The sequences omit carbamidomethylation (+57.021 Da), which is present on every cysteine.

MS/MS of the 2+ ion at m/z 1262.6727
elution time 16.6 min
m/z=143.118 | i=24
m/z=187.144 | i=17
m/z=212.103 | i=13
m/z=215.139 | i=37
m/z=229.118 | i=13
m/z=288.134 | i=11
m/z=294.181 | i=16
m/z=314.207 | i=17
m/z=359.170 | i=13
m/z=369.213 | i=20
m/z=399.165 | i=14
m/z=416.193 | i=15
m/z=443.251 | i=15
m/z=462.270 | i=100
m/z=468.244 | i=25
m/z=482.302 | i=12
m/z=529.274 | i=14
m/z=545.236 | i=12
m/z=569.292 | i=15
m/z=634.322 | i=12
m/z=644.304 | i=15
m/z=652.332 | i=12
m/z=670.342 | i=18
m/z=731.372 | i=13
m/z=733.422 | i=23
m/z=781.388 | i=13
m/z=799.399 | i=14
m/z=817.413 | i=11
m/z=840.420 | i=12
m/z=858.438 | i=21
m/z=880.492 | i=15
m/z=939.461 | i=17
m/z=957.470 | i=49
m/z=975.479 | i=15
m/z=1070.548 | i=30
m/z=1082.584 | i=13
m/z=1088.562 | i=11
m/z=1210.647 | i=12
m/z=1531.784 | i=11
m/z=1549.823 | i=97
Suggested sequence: TLVEQGFTVPEIQTTFGTIPAFK
Certainty: good
Competing matches: n/a
Molecular formula: C118H182N26O35
Theoretical neutral mass: 2523.3261 Da
Precursor mass error: +1.9 ppm
Intensity explained: 57%
Cleavages seen: 10 of 22
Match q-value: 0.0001
Measured neutral mass: 2523.331 Da
Order taken from the database: T1-L2, Q5-V9, P10-I12, G17-I19, P20-A21, F22-K23
Ions assigned:
* 187.144 = a2
* 215.139 = b2
* 229.118 = VE internal
* 294.181 = y2
* 314.207 = b3
* 369.213 = GTIP internal
* 443.251 = b4
* 462.270 = y4
* 468.244 = PEIQ internal
* 569.292 = PEIQT internal
* 670.342 = PEIQTT internal
* 733.422 = y7
* 858.438 = b8-H2O
* 880.492 = y8
* 1082.584 = y10
* 1210.647 = y11
* 1549.823 = y14

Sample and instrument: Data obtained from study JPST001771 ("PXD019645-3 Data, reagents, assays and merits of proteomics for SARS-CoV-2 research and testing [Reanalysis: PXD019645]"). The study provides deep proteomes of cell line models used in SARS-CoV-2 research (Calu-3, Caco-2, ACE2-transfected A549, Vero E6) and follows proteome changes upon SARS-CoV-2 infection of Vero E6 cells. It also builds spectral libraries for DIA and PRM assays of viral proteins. Sample details: material: cells. The enzyme used for digestion was trypsin. Instrument of acquisition: Orbitrap Fusion Lumos.